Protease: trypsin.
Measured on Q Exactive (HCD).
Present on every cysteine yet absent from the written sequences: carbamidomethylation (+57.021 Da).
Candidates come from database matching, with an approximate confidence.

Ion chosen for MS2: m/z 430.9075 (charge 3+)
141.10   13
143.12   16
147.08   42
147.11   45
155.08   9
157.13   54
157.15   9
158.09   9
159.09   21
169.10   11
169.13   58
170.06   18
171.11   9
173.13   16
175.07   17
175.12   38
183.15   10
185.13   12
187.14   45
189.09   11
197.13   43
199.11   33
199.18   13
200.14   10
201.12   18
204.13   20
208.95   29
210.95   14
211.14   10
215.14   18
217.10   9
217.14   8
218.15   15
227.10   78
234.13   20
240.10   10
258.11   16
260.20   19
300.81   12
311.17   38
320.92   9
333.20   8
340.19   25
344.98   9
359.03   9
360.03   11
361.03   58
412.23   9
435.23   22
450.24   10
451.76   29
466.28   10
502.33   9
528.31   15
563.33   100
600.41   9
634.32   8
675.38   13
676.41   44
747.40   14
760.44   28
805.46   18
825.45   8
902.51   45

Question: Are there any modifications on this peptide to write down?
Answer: No, nothing to report.

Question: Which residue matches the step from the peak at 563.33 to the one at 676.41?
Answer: A difference of 113.08 is observed; it matches leucine or isoleucine (L/I), residue mass 113.08.

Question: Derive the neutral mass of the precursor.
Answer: Mass (neutral) 1289.701 Da, computed as (m/z − 1.00728) × 3.

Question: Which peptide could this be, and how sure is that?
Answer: SSTLPELPYRK
ID confidence: very strong

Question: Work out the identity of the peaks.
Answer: 563.33 is y4 | 902.51 is y7 | 147.11 is y1 | 676.41 is y5 | 147.08 is a2 | 451.76 is y7++ | 340.19 is int(LPE) | 805.46 is y6 | 175.07 is b2 | 258.11 is b3-H2O | 466.28 is y3

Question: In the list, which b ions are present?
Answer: b2.

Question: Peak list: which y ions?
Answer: y1, y3, y4, y5, y6 and y7.